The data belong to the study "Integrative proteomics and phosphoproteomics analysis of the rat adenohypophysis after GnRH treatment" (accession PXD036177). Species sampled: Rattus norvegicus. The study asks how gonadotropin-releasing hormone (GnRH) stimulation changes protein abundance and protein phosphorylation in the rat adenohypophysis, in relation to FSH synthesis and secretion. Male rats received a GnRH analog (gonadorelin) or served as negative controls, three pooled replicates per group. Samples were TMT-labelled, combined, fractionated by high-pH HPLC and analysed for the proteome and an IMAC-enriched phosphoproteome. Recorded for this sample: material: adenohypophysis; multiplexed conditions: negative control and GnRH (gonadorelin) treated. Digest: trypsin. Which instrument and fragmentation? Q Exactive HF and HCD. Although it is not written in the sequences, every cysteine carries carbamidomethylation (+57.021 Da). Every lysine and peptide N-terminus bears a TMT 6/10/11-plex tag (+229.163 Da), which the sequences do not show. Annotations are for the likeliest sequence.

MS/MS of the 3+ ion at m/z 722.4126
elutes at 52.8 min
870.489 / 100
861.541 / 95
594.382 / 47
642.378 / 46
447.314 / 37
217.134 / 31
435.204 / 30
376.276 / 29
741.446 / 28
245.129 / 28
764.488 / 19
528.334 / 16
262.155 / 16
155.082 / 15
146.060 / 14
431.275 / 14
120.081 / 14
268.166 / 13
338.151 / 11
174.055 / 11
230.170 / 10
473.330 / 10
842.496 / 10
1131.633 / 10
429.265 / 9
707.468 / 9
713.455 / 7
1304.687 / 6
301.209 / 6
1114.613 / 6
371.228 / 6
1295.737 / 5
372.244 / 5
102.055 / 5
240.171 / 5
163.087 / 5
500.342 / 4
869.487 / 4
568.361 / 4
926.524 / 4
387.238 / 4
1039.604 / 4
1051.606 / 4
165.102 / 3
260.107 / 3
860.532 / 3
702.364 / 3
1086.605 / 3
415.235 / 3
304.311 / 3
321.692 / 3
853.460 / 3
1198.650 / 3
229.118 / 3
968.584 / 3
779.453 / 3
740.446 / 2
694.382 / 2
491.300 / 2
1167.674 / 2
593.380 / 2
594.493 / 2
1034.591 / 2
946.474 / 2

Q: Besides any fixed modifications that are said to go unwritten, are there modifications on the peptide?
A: Yes, it carries oxidation to kynurenine on W10.

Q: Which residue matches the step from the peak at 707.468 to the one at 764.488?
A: The residue mass of glycine (G) is 57.021, which matches the gap of 57.020.

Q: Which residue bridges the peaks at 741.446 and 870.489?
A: The step is 129.043; glutamate (E) has residue mass 129.043 and matches it.

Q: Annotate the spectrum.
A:
376.276: y1 +K
447.314: y2 +A
594.382: y3 +F
707.468: y4 +L
764.488: y5 +G
861.541: y6 +P
431.275: y6^2
1051.606: y7 +W(kyn)
1295.737: y9 +PF
301.209: b1 +A
372.244: b2 +A
429.265: b3 +G
528.334: b4 +V
642.378: b5 +N
741.446: b6 +V
870.489: b7 +E
1114.613: b9 +PF
1304.687: b10 +W(kyn)
1034.591: y7-17
853.460: b7-17
500.342: a4
713.455: a6
842.496: a7
155.082: PG internal
217.134: PF-28 internal
229.118: VE internal
245.129: PF internal
268.166: PGL internal
338.151: FW(kyn) internal
415.235: PGLF internal
435.204: PFW(kyn) internal
702.364: PFW(kyn)PGL internal
102.055: immonium E
120.081: immonium F
230.170: intact tag

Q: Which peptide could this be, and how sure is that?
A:
1) AAGVNVEPFW(kyn)PGLFAK | 0.90

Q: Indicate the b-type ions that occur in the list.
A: b1, b2, b3, b4, b5, b6, b7, b9 and b10.

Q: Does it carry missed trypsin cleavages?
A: It has none.

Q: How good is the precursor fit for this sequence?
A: Since the calculated m/z is 722.4102, the error works out to +3.4 ppm.